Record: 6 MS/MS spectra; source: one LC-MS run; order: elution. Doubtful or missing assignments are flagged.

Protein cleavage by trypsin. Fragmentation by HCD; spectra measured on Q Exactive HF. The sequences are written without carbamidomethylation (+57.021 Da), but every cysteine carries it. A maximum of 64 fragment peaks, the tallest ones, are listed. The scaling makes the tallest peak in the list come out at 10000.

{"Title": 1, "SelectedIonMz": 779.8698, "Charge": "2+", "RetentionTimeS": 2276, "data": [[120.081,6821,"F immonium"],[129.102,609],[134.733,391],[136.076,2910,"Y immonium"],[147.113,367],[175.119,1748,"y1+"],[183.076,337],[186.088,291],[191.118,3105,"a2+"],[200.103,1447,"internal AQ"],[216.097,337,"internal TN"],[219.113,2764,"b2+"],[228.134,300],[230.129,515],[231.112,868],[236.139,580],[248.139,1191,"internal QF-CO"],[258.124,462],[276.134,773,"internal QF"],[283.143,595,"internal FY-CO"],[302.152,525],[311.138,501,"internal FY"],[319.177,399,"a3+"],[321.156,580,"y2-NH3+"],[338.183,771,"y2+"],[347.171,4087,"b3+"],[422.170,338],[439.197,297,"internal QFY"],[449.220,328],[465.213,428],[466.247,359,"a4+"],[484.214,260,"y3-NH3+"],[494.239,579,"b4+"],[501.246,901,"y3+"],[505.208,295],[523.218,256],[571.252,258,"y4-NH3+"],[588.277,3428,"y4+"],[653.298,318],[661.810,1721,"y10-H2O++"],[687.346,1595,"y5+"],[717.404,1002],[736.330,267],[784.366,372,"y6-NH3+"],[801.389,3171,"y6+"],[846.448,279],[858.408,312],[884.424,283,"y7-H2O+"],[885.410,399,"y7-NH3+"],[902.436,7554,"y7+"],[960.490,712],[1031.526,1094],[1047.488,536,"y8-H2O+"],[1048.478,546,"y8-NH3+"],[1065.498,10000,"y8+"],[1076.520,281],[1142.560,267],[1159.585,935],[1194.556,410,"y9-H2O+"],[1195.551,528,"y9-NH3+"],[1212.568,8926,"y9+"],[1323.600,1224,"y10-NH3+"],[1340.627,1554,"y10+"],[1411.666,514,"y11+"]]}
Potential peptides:
1) FAQFYTNVSYYR - 99%
Precursor mass error: -0.1 ppm | Precursor neutral mass: 1557.725 Da

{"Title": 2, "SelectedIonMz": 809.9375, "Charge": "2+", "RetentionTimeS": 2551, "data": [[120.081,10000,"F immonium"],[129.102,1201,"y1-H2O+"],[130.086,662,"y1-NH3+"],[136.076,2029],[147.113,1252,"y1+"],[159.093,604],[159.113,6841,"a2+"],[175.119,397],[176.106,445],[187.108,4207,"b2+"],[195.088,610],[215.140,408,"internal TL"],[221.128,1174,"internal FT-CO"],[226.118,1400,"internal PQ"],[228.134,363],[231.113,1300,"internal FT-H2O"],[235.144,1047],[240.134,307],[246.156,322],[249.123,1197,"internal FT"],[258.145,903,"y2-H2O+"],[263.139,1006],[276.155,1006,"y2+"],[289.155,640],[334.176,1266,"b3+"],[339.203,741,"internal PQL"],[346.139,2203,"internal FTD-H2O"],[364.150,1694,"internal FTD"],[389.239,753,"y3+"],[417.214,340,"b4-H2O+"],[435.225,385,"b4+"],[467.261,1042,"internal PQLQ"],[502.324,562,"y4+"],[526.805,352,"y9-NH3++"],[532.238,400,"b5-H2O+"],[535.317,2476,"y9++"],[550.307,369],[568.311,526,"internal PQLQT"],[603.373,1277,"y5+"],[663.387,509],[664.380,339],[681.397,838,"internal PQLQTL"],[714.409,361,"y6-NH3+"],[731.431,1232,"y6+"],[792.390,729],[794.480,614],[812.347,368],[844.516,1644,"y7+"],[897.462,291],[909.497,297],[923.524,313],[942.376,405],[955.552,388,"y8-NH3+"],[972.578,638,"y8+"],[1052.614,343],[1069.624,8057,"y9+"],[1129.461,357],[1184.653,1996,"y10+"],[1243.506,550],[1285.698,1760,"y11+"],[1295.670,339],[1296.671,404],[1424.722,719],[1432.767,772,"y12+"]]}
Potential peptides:
1) SVFTDPQLQTLIEK - 99%
Precursor mass error: -0.6 ppm | Precursor neutral mass: 1617.860 Da

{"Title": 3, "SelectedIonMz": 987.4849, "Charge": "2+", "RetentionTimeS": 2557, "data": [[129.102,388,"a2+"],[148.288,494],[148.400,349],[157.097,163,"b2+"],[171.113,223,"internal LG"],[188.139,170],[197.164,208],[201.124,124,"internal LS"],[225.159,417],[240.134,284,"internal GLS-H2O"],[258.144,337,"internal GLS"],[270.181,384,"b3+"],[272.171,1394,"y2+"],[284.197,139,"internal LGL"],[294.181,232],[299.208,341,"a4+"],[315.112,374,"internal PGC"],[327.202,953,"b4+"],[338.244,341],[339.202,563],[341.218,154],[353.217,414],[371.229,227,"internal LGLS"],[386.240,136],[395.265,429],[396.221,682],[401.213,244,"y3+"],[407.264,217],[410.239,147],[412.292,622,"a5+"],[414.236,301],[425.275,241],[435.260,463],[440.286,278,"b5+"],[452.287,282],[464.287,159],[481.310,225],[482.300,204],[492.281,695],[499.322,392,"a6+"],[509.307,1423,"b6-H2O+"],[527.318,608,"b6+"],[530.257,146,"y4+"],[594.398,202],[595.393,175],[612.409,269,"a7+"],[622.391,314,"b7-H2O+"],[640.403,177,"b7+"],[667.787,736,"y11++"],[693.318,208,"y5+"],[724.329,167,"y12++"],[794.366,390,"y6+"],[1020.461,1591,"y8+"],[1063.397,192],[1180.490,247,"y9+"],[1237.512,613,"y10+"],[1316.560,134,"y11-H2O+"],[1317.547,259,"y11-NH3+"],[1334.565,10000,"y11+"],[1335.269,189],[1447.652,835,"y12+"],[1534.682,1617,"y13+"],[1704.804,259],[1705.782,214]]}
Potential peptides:
1) GVLGLSLPGCPETYEEPR - 99%
Precursor mass error: -0.6 ppm | Precursor neutral mass: 1972.955 Da

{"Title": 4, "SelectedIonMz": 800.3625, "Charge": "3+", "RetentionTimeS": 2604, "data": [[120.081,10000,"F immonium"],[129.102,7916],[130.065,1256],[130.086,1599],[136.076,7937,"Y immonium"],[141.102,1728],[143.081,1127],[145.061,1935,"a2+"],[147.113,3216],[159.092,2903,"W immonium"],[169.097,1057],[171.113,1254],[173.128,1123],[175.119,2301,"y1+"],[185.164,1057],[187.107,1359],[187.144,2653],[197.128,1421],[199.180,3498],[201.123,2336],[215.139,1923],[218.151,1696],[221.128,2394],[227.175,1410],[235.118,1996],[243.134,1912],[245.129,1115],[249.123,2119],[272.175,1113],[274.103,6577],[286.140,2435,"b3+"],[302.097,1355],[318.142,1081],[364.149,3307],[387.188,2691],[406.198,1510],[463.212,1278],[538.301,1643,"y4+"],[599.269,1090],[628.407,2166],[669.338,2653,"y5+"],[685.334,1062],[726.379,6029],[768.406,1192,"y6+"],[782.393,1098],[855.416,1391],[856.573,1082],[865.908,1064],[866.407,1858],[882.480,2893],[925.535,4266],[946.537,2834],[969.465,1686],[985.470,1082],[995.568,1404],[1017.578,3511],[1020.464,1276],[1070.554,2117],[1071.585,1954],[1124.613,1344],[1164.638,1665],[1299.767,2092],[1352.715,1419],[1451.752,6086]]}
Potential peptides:
1) DGIFMPHWNM[Oxidation]NANSVMYVTR - 50%
2) DGIFM[Oxidation]PHWNMNANSVMYVTR - 35%
The peaks do not settle the modification site.
Precursor neutral mass: 2398.066 Da

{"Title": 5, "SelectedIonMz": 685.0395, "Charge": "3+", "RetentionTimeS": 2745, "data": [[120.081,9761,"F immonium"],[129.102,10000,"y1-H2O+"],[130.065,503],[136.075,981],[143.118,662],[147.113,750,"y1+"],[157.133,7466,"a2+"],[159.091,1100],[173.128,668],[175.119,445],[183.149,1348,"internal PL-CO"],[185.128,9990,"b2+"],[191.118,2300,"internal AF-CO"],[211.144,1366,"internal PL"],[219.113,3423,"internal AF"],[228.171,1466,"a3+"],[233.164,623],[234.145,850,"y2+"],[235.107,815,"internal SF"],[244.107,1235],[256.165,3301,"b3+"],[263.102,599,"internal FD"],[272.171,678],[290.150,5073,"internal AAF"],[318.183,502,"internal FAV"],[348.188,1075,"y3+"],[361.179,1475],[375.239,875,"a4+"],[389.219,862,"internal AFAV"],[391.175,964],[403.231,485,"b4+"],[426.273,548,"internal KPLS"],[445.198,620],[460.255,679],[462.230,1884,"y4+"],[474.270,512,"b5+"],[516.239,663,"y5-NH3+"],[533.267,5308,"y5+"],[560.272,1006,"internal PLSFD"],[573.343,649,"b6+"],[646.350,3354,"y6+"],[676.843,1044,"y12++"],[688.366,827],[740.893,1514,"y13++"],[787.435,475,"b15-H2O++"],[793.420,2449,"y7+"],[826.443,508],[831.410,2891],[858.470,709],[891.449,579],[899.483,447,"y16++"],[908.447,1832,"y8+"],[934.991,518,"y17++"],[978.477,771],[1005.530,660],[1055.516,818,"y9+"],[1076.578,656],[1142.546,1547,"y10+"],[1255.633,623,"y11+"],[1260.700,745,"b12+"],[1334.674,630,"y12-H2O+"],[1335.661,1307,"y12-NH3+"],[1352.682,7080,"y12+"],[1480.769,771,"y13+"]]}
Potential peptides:
1) LAAFAVKPLSFDFLANNSK - 99%
Precursor mass error: -3.8 ppm | Precursor neutral mass: 2052.097 Da

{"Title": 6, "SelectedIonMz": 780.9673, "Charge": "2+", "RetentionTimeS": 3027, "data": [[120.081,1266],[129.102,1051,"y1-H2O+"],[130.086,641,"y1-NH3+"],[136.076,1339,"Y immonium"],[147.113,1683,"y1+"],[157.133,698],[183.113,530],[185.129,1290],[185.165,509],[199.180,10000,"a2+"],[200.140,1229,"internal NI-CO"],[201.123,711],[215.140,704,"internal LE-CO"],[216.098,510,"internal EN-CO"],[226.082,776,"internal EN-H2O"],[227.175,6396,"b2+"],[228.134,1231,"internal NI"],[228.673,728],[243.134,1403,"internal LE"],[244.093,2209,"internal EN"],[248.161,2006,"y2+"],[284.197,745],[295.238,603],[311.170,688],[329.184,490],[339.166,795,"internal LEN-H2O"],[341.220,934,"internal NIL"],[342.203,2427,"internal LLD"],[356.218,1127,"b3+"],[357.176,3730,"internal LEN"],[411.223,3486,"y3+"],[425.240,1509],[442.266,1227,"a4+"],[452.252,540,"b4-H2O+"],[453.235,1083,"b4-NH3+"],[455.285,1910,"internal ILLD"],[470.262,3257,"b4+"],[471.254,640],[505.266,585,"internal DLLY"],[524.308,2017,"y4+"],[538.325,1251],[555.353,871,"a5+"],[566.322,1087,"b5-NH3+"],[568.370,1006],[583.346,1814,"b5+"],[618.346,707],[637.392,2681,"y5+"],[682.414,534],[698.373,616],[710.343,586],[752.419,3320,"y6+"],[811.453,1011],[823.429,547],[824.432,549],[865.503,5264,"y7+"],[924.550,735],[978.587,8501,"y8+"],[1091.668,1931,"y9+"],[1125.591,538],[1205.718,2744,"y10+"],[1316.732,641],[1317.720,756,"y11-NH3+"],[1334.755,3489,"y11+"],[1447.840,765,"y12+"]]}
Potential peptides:
1) ILENILLDLLYTK - 99%
Precursor mass error: +1.7 ppm | Precursor neutral mass: 1559.920 Da